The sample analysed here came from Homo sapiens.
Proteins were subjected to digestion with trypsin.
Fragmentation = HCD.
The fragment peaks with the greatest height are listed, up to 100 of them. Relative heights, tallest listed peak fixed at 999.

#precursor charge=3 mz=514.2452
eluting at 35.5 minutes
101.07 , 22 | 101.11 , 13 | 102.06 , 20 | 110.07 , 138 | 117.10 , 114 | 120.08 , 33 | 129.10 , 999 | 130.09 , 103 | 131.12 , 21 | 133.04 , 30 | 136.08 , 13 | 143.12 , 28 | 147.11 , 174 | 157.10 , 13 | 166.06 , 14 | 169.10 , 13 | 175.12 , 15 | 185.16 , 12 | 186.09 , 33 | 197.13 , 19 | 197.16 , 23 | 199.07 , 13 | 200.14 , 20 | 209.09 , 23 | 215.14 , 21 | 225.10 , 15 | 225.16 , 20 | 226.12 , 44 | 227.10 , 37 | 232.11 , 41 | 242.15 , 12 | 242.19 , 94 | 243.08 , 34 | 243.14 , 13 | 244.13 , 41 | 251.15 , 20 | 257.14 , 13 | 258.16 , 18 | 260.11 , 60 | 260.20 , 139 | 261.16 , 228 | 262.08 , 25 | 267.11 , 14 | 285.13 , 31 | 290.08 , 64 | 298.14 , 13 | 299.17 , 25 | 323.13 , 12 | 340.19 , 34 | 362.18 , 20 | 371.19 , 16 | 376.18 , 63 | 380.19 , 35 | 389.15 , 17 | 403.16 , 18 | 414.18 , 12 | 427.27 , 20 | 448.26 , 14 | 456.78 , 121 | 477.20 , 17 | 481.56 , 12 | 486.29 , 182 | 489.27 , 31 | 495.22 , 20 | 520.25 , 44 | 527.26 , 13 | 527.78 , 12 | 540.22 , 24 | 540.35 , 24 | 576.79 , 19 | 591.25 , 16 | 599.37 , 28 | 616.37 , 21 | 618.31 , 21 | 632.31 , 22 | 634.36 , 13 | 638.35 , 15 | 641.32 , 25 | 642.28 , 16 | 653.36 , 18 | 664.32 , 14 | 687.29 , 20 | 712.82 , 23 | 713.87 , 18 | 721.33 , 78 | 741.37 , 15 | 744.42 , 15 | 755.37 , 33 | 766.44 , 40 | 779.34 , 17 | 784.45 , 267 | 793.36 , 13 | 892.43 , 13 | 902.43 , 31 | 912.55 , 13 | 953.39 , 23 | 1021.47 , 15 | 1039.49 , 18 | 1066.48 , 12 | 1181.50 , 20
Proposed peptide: VC[Carbamidomethyl]EIHFHEIN[Deamidated]NK, probability 0.99
Calculated monoisotopic mass: 1539.7140 Da; Explained intensity: 53%; Bond coverage: 11 of 11; Order taken from the database: none
Identified fragments:
* 147.11 = y1
* 261.16 = y2
* 376.18 = y3
* 489.27 = y4
* 618.31 = y5
* 755.37 = y6
* 902.43 = y7
* 1039.49 = y8
* 520.25 = y8^2+
* 576.79 = y9^2+
* 641.32 = y10^2+
* 721.33 = y11^2+
* 260.11 = b2
* 389.15 = b3
* 129.10 = y1-H2O
* 130.09 = y1-NH3
* 243.14 = y2-H2O
* 244.13 = y2-NH3
* 632.31 = y10-H2O^2+
* 712.82 = y11-NH3^2+
* 232.11 = a2
* 362.18 = int(EIH-H2O)
* 380.19 = int(EIH)
* 403.16 = int(C[Carbamidomethyl]EI)
* 414.18 = int(FHE)
* 495.22 = int(HEIN[Deamidated])
* 540.22 = int(C[Carbamidomethyl]EIH)
* 101.11 = imm. K
* 102.06 = imm. E
* 110.07 = imm. H
* 120.08 = imm. F
* 133.04 = imm. C(cam)